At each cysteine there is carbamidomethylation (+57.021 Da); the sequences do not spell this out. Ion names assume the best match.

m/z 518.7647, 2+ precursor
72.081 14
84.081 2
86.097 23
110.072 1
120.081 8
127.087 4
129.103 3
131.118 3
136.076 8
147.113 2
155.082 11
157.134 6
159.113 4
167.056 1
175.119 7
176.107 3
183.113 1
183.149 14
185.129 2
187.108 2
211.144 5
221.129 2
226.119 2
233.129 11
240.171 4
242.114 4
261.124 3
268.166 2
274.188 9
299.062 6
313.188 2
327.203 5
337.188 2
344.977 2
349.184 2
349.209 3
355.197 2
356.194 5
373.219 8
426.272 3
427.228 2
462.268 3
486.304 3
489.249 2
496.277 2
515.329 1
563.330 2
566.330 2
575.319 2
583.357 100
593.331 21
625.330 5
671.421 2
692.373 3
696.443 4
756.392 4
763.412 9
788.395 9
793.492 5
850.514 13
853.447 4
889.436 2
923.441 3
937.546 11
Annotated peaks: immonium L/I at 86.097, immonium F at 120.081, y1 at 175.119, y4 at 563.330, y5 at 692.373, y6 at 763.412, y7 at 923.441
Rank 1: LCAEIFQR
How sure: fairly confident, 85%
Alternatives: FTYYLSSR - doubtful, 10%
The evidence is split between these peptides.
Modified residues: only the fixed ones | Chemical formula: C45H73N13O13S | Calculated monoisotopic mass: 1035.5172 Da | Intensity explained: 13% | Bonds covered: 5 of 7 | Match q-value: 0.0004 | Protein match: tRNA dimethylallyltransferase (miaA, A0A0B7GWJ4) | Residues: 95-102 | Measured neutral mass: 1035.515 Da | Order not fixed by the main ion series: I5-Q7
Further peaks fit a co-eluting peptide: VSGPIPLPTR, charge 2, m/z 518.81; its peaks: b2 at 187.108, y3 at 373.219, y4 at 486.304, y5 at 583.357, y6 at 696.443, y7 at 793.492, y8 at 850.514, y9 at 937.546

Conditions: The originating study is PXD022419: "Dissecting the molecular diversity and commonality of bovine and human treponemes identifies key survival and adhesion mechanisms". Recorded for this sample: organism: Treponema phagedenis; material: cell pellet. Digested with trypsin. Mass spectrometer: Q Exactive.